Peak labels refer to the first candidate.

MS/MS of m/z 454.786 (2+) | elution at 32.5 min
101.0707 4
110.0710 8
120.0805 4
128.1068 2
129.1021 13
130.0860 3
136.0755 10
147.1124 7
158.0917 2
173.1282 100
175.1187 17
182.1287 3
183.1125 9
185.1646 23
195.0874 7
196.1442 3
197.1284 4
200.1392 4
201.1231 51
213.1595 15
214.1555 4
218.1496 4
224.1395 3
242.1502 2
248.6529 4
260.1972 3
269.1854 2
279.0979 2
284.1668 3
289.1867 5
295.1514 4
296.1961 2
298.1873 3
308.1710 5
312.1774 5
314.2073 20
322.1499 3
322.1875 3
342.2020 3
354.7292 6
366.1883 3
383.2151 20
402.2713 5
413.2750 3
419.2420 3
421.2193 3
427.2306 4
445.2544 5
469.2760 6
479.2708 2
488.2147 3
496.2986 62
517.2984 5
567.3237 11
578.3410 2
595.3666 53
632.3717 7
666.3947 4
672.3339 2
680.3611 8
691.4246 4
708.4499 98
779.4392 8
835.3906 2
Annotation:
- 110.0710: imm(H)
- 158.0917: y1-NH3+
- 173.1282: a2+
- 175.1187: y1+
- 183.1125: b2-H2O+
- 185.1646: internal VL-CO
- 201.1231: b2+
- 213.1595: internal VL
- 248.6529: y4++
- 295.1514: y2-NH3+
- 296.1961: b3-H2O+
- 298.1873: y5++
- 312.1774: y2+
- 314.2073: b3+
- 322.1875: internal IAH
- 354.7292: y6++
- 366.1883: y3-NH3+
- 383.2151: y3+
- 413.2750: b4+
- 479.2708: y4-NH3+
- 496.2986: y4+
- 578.3410: y5-NH3+
- 595.3666: y5+
- 691.4246: y6-NH3+
- 708.4499: y6+
Best candidate: TVLVIAHR
Estimated probability: 99%
Theoretical neutral mass: 907.5603 Da
Intensity explained: 75%
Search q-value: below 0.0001
Observed mass: 907.557 Da
Order taken from the database: T1-V2

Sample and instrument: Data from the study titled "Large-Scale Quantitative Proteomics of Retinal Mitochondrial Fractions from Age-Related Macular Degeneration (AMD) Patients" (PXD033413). Derived from Homo sapiens. Recorded for this sample: material: retinal pigment epithelium, organelle-enriched fraction; clinical group: early AMD (Minnesota Grading System stage 2). Digestion protease: trypsin. These spectra were measured on Orbitrap Fusion Lumos.